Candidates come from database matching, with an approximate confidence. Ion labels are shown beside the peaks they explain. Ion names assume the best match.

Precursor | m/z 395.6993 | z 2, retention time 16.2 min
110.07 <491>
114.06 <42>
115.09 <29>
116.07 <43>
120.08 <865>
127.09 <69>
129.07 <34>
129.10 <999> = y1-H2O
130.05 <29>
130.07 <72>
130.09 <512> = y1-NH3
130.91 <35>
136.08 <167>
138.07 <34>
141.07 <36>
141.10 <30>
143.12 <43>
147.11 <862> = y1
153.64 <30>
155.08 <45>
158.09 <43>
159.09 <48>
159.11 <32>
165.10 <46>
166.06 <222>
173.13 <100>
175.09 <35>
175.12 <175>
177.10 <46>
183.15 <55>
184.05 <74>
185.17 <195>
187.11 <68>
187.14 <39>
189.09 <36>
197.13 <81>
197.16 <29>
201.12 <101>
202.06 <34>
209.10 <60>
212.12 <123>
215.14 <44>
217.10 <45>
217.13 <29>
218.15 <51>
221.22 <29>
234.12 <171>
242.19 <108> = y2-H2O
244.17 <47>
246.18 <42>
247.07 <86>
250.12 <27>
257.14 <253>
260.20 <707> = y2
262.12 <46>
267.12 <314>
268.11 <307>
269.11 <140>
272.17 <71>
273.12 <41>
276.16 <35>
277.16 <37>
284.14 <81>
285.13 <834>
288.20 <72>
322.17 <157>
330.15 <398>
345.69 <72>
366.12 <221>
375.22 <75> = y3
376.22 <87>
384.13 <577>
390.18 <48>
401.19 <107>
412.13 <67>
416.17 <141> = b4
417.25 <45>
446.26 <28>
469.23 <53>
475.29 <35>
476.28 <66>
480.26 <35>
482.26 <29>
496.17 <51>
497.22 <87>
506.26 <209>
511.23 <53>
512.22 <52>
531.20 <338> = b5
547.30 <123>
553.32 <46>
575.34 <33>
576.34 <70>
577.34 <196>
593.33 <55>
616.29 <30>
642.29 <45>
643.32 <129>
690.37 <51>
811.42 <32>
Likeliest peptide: QTGEDLK
Conf.: fair, 70%
Other candidates: none close
Observed mass: 789.384 Da

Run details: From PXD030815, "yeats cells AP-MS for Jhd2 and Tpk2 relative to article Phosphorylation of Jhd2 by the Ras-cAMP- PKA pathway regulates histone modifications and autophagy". Organism(s): Saccharomyces cerevisiae. Conditions of this sample: material: affinity-purified protein complexes from cell lysate; medium: YPD rich medium; time: grown to OD600 1.0; extract: anti-FLAG or IgG bead affinity purification, on-bead trypsin digest. Cleaved with trypsin. Tandem mass spectra were obtained on Q Exactive HF by means of HCD fragmentation.